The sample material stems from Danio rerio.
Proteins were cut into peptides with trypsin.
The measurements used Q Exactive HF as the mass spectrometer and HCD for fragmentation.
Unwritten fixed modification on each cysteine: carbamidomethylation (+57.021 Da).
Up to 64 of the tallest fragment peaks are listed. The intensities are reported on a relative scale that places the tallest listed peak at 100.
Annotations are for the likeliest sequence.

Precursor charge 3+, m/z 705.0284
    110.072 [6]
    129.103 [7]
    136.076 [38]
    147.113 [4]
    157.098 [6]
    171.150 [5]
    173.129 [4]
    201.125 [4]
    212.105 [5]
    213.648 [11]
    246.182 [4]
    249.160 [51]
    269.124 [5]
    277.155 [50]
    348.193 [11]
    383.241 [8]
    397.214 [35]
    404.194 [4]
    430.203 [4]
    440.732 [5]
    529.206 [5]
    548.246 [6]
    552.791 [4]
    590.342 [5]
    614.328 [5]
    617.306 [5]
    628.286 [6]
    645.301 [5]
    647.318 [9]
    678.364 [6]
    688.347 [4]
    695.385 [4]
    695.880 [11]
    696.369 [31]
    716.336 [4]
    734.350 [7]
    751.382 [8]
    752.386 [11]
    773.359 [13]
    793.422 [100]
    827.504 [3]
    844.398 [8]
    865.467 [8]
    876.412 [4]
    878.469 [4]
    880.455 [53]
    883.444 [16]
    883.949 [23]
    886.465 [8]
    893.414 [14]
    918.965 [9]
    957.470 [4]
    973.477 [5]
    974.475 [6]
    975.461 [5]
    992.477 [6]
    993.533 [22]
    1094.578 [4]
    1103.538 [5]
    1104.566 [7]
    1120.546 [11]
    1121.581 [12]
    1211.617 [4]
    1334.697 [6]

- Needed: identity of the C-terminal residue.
  It is lysine (K).

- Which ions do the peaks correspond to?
  110.07 -> immonium H, 129.10 -> y1-H2O, 136.08 -> immonium Y, 147.11 -> y1, 157.10 -> internal-GV, 173.13 -> internal-IS-CO, 201.13 -> internal-IS, 212.11 -> internal-PN, 246.18 -> y2, 249.16 -> a2, 269.12 -> internal-PNG, 277.16 -> b2, 348.19 -> b3, 383.24 -> y3, 397.21 -> y7²⁺, 440.73 -> y8²⁺, 548.25 -> internal-PPSEH, 552.79 -> y10-NH3²⁺, 647.32 -> internal-PPSEHV, 678.36 -> y6-H2O, 696.37 -> y6, 793.42 -> y7, 880.46 -> y8, 883.44 -> y17²⁺, 883.95 -> y17²⁺ 13C, 893.41 -> b9, 918.97 -> y18²⁺, 974.48 -> b10-H2O, 975.46 -> b10-NH3, 992.48 -> b10, 993.53 -> y9, 1104.57 -> y10-NH3, 1120.55 -> b11, 1334.70 -> y13

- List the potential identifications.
  1) YLAPNGYGGVQISPPSEHVK | 99%

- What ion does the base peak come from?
  m/z 793.422 is due to y7, that is, the last 7 residues (PPSEHVK), charge 1+.

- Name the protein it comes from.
  Alpha-amylase (amy2al2, Q6DHR7), residues 46 to 65.

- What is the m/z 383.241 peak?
  The identity of the m/z 383.241 peak is y3: the last 3 residues (HVK), charge 1+.